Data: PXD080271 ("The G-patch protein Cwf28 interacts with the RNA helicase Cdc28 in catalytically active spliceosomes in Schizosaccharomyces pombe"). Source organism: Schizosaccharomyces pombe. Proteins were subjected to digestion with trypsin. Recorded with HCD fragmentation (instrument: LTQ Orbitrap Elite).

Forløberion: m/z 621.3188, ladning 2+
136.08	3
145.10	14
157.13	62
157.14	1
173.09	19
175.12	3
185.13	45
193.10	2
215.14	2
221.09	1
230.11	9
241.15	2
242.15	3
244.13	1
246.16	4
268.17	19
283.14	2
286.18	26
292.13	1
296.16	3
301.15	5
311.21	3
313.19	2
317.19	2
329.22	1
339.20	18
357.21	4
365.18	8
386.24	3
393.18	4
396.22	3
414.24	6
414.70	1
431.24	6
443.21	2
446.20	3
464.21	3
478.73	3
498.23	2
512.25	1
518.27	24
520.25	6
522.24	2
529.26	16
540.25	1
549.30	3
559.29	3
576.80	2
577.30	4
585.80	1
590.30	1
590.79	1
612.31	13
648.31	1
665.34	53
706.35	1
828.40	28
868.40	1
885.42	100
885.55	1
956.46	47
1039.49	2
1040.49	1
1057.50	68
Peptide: AITAGYFSNAAR
P(correct): 99%
Alternatives: none found
PTMs: none
Elemental formula: C55H84N16O17
Mass error: +2.4 ppm
Share of listed intensity explained: 93%
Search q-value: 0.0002
Protein match: Pre-mRNA-splicing factor ATP-dependent RNA helicase-like protein cdc28 (cdc28, Q10752)
Residues: 962-973
Species: Schizosaccharomyces pombe
Order not shown by the fragments: none
What each peak is:
136.08	3 = Imm-Y
145.10	14 = internal TA-CO
157.13	62 = a2
157.14	1 = none
173.09	19 = internal TA
175.12	3 = y1
185.13	45 = b2
193.10	2 = internal GY-CO
215.14	2 = internal IT
221.09	1 = internal GY
230.11	9 = internal TAG
241.15	2 = none
242.15	3 = none
244.13	1 = none
246.16	4 = y2
268.17	19 = b3-H2O
283.14	2 = none
286.18	26 = b3
292.13	1 = internal AGY
296.16	3 = none
301.15	5 = none
311.21	3 = none
313.19	2 = none
317.19	2 = y3
329.22	1 = a4
339.20	18 = b4-H2O
357.21	4 = b4
365.18	8 = none
386.24	3 = a5
393.18	4 = internal TAGY
396.22	3 = b5-H2O
414.24	6 = b5
414.70	1 = y7^2
431.24	6 = y4
443.21	2 = y8^2
446.20	3 = none
464.21	3 = none
478.73	3 = y9^2
498.23	2 = none
512.25	1 = none
518.27	24 = y5
520.25	6 = y10-H2O^2
522.24	2 = none
529.26	16 = y10^2
540.25	1 = none
549.30	3 = a6
559.29	3 = b6-H2O
576.80	2 = y11-H2O^2
577.30	4 = b6
585.80	1 = y11^2
590.30	1 = none
590.79	1 = none
612.31	13 = prec-H2O^2
648.31	1 = y6-NH3
665.34	53 = y6
706.35	1 = b7-H2O
828.40	28 = y7
868.40	1 = y8-NH3
885.42	100 = y8
885.55	1 = none
956.46	47 = y9
1039.49	2 = y10-H2O
1040.49	1 = y10-NH3
1057.50	68 = y10